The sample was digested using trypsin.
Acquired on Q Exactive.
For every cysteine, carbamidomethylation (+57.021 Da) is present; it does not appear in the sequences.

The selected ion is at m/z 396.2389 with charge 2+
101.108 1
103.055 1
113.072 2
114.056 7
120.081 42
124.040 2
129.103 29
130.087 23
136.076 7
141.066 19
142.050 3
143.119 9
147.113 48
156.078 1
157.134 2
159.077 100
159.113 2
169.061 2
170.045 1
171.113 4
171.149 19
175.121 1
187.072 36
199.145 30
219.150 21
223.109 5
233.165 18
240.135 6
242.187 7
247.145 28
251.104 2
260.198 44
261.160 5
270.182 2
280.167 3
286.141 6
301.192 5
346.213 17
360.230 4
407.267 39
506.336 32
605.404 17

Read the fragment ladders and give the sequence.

Precursor record: m/z 396.2389 | charge 2+ | neutral mass 790.463 Da.

y series, read from the C-terminus, starting from water plus a proton (19.018):
y1 147.113: +128.095 = K
y2 260.198: +113.085 = L/I
y3 407.267: +147.069 = F
y4 506.336: +99.069 = V
y5 605.404: +99.068 = V
Delta (MH+ - last y): 186.07 = maybe W, or A + D, or E + G; order not shown

We read the b series from the N-terminus, starting from a proton (1.007):
b(n) 187.072: +186.065 = maybe W, or A + D, or E + G; order not shown
b(n) 286.141: +99.069 = V

Together the steps give <186.065>VVFLK, with each open stretch written as its mass. Any L could be I.

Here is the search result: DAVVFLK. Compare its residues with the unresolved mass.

- DA: calculated 186.064, observed 186.065
Its calculated mass is 790.459 Da, and the precursor gives 790.463.

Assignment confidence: 99%
Ion assignments:
* 101.108 = imm K
* 120.081 = imm F
* 129.103 = y1-H2O
* 130.087 = y1-NH3
* 143.119 = internal AV-CO
* 147.113 = y1
* 159.077 = a2
* 169.061 = b2-H2O
* 171.113 = internal AV
* 171.149 = internal VV-CO
* 187.072 = b2
* 199.145 = internal VV
* 219.150 = internal VF-CO
* 233.165 = internal FL-CO
* 242.187 = y2-H2O
* 247.145 = internal VF
* 260.198 = y2
* 261.160 = internal FL
* 270.182 = internal AVV
* 286.141 = b3
* 346.213 = internal VVF
* 360.230 = internal VFL
* 407.267 = y3
* 506.336 = y4
* 605.404 = y5